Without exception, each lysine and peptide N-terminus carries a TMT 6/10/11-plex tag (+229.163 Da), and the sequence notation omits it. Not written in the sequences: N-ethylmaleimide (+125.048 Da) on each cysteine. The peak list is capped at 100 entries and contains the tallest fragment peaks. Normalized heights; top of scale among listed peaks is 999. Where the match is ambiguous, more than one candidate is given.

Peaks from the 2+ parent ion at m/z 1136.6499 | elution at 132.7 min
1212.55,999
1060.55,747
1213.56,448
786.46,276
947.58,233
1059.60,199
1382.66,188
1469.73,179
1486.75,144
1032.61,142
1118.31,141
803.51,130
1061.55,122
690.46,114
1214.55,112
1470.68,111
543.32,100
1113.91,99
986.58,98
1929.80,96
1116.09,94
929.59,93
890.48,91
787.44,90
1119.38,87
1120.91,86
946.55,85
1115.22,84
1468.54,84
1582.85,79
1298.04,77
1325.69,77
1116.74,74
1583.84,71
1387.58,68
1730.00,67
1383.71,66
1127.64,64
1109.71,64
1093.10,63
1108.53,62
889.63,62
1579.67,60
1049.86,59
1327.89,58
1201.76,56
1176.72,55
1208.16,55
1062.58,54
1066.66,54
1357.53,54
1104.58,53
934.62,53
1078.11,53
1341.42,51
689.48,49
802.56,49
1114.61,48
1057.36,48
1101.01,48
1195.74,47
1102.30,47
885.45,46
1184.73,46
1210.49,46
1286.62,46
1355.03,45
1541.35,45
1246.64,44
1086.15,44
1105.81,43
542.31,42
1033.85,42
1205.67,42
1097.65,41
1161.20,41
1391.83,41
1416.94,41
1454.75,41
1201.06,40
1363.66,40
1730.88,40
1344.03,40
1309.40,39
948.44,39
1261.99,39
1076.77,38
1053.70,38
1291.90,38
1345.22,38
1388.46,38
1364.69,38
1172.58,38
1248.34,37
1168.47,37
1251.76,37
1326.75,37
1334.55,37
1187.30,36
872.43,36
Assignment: IAQ[+0.9840]FLSGIPETVPLSTVNR
Conf.: strong
Alternative assignments: none
Formula: C100[13C]4H171N24[15N]O31
Calculated monoisotopic mass: 2271.2677 Da
Precursor error: +7.7 ppm
Backbone bonds with an ion: 11 of 18
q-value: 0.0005
Precursor neutral mass: 2271.285 Da
Residues whose order the peaks leave open: A2-Q3, P9-E10, L14-R19
Annotation: y6 689.48; y8 885.45; y9 986.58; y11 1212.55; y12 1325.69; y13 1382.66; y14 1469.73; y15 1582.85; y16 1730.00; y18 1929.80; b3 543.32; b4 690.46; b5 803.51; b6 890.48; b7 947.58; b8 1060.55; b10 1286.62; b12 1486.75; y10-18 1097.65; b6-18 872.43; b7-18 929.59; a8 1032.61; y7 or b5-17 786.46; b7 M+1 948.44; b8 M+1 1061.55; y11 M+1 1213.56; y12 M+1 1326.75; y13 M+1 1383.71; y14 M+1 1470.68; y16 M+1 1730.88

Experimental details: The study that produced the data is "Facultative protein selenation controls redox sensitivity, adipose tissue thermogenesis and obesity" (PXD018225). The sample analysed here came from Mus musculus. The protease used was trypsin. Instrument = LTQ Orbitrap Velos; fragmentation = CID. Expect fragment mass errors of up to 0.5 m/z.